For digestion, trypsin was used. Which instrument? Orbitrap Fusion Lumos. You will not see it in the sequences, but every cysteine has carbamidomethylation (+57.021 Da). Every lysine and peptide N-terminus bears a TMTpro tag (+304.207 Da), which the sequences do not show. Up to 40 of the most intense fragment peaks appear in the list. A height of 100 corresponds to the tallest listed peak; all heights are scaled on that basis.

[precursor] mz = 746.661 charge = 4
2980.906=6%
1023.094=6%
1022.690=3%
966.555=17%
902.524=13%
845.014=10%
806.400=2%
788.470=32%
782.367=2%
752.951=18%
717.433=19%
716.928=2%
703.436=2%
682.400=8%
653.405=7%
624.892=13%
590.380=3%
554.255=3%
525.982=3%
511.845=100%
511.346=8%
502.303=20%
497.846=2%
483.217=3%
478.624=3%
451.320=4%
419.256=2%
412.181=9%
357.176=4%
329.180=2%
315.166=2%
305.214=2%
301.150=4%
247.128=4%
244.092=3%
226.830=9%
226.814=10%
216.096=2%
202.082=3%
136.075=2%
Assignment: ATLKPEGQAALDQLYSQLSNLD, secure
Mods: only the fixed ones
Formula: C119[13C]14H217N29[15N]4O43
Calculated monoisotopic mass: 2982.6159 Da
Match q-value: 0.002
Precursor neutral mass: 2982.615 Da
Fragment matches:
2980.906=6% = ?
1023.094=6% = b14^2+
1022.690=3% = b4
966.555=17% = b13^2+
902.524=13% = b12^2+
845.014=10% = b11^2+
806.400=2% = ?
788.470=32% = b10^2+
782.367=2% = ?
752.951=18% = b9^2+
717.433=19% = b8^2+
716.928=2% = ?
703.436=2% = ?
682.400=8% = ?
653.405=7% = b7^2+
624.892=13% = b6^2+
590.380=3% = b3
554.255=3% = int PEGQAA
525.982=3% = ?
511.845=100% = b4^2+
511.346=8% = ?
502.303=20% = ?
497.846=2% = ?
483.217=3% = int PEGQA
478.624=3% = ?
451.320=4% = ?
419.256=2% = ?
412.181=9% = int PEGQ
357.176=4% = int LDQ
329.180=2% = int SQL
315.166=2% = int LSN
305.214=2% = cleaved tag
301.150=4% = ?
247.128=4% = y2
244.092=3% = int DQ
226.830=9% = ?
226.814=10% = ?
216.096=2% = int SQ
202.082=3% = int SN
136.075=2% = Y immonium